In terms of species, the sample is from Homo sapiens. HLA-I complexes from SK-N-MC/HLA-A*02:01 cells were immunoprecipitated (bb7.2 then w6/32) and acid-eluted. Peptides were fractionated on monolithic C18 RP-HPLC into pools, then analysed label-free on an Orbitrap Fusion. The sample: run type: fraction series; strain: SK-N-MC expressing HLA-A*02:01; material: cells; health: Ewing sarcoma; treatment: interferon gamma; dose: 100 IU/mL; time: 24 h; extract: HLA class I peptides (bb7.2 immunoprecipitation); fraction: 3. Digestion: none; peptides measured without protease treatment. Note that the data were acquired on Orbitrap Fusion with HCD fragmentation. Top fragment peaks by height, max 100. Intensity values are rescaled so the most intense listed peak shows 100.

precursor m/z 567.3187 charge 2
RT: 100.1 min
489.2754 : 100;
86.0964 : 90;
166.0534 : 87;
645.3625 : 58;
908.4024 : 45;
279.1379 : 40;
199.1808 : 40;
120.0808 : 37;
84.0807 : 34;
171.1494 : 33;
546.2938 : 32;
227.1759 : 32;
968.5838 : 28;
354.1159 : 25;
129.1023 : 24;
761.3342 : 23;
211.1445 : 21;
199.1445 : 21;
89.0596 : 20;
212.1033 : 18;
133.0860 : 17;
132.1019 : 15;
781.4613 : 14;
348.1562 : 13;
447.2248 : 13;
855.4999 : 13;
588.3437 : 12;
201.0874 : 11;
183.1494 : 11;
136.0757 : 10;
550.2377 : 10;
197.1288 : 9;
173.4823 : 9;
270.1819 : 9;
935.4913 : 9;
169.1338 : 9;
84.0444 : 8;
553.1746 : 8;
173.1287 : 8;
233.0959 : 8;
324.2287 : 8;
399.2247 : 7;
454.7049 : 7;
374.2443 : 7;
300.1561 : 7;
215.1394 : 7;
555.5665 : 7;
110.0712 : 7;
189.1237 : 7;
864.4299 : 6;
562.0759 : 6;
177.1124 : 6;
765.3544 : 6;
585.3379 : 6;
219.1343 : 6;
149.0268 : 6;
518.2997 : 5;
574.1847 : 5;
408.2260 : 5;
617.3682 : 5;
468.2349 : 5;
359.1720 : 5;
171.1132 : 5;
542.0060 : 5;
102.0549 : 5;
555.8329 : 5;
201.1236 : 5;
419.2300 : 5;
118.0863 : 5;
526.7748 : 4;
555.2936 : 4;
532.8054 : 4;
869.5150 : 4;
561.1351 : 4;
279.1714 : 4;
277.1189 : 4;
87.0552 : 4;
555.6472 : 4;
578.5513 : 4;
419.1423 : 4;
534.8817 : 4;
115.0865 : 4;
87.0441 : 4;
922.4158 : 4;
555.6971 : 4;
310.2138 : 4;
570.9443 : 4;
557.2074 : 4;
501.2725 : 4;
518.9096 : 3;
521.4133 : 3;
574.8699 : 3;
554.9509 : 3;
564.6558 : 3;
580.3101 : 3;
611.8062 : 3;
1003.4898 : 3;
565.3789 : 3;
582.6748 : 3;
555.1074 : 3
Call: VVAEFVPLIM[+15.9949] [0.99]
Monoisotopic mass: 1132.6202 Da; Intensity explained: 61%; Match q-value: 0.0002
Identified fragments: 489.2754 [y4], 86.0964 [imm L/I], 166.0534 [y1], 645.3625 [b6], 279.1379 [y2], 199.1808 [internal-LI-CO], 120.0808 [imm F], 171.1494 [a2], 546.2938 [b5], 227.1759 [internal-LI], 968.5838 [b9], 211.1445 [internal-PL], 199.1445 [b2], 348.1562 [internal-AEF], 447.2248 [internal-VAEF], 855.4999 [b8], 588.3437 [y5], 201.0874 [internal-AE], 183.1494 [internal-PL-CO], 197.1288 [internal-VP], 270.1819 [b3], 935.4913 [y8], 169.1338 [internal-VP-CO], 84.0444 [imm E-H2O], 324.2287 [internal-PLI], 399.2247 [b4], 300.1561 [internal-VAE], 215.1394 [y2-CH4SO], 518.2997 [a5], 617.3682 [a6], 171.1132 [internal-VA], 102.0549 [imm E], 277.1189 [internal-EF], 310.2138 [internal-VPL]